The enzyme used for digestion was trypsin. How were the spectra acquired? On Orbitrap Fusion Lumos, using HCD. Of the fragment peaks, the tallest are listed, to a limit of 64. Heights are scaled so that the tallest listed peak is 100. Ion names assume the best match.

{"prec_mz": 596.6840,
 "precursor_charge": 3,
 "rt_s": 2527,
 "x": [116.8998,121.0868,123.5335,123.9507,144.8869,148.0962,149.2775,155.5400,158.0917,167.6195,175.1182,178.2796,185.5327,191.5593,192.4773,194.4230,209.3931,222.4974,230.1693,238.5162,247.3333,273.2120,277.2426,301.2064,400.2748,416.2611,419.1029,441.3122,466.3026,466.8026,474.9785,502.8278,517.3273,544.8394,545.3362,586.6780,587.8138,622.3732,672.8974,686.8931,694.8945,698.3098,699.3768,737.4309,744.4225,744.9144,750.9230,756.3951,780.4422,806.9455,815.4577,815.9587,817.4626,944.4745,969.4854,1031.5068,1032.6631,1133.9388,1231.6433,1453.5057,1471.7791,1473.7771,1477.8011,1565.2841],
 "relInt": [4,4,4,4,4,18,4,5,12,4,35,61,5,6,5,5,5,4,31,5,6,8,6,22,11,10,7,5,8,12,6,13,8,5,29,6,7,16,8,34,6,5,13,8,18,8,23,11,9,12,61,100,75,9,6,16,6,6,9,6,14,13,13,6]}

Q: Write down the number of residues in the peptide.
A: 13 residues long.

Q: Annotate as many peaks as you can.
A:
175.1182 y1+
686.8931 b10++
230.1693 whole tag
545.3362 b7++
750.9230 b11++
301.2064 b1+
744.4225 y12++
622.3732 b9++
1031.5068 y10+
699.3768 y6+
158.0917 y1-NH3+
400.2748 b2+
756.3951 y7+
416.2611 y3+
944.4745 y9+
466.3026 b5++
273.2120 a1+
694.8945 y11++

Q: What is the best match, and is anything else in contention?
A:
- (tmt)-AVK(tmt)SSTGPGEQLR (near certain, 99%)

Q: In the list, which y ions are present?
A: y1, y3, y6, y7, y9, y10, y11 and y12.

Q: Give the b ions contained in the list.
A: b1, b2, b5, b7, b9, b10 and b11.

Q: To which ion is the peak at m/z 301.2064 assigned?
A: The annotation at m/z 301.2064 is b1+, which stands for the first residue (A), charge 1+.